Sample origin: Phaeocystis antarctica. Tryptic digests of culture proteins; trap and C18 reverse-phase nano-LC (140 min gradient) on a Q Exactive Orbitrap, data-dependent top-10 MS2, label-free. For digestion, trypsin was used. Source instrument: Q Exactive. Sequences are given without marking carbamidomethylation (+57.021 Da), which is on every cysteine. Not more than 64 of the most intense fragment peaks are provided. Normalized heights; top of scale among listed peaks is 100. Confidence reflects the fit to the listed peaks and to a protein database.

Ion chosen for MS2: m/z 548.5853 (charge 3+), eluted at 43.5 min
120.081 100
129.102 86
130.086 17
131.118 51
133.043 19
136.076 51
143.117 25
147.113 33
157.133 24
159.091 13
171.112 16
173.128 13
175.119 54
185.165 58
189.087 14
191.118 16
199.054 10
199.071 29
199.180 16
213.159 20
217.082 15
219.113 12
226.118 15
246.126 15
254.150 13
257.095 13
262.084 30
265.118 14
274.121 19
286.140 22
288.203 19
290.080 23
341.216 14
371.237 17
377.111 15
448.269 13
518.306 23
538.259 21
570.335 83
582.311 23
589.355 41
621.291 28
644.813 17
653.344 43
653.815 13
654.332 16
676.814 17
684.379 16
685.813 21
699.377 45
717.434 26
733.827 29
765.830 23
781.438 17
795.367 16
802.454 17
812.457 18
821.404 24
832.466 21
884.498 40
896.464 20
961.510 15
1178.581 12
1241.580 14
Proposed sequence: LCESEEDKAFM[Oxidation]LR
Match confidence: near certain, 99%
Also possible: none found
Modifications: oxidation on M11
Elemental formula: C68H110N18O25S2
Calculated monoisotopic mass: 1642.7331 Da
Precursor mass error: +0.6 ppm
Intensity explained: 35%
Backbone bonds with an ion: 9 of 12
Observed mass: 1642.734 Da
Order not fixed by the main ion series: S4-E6, F10-M11
Fragment annotation: [(120.081, "imm. F"), (133.043, "imm. C(cam)"), (175.119, "y1"), (246.126, "a2"), (274.121, "b2"), (288.203, "y2"), (371.237, "y3-CH4SO"), (377.111, "int(CES)"), (518.306, "y4-CH4SO"), (582.311, "y4"), (621.291, "y10++"), (653.344, "y5"), (653.815, "y11-CH4SO++"), (676.814, "y11-H2O++"), (685.813, "y11++"), (733.827, "y12-CH4SO++"), (765.830, "y12++"), (781.438, "y6"), (832.466, "y7-CH4SO"), (896.464, "y7"), (961.510, "y8-CH4SO"), (1241.580, "y10")]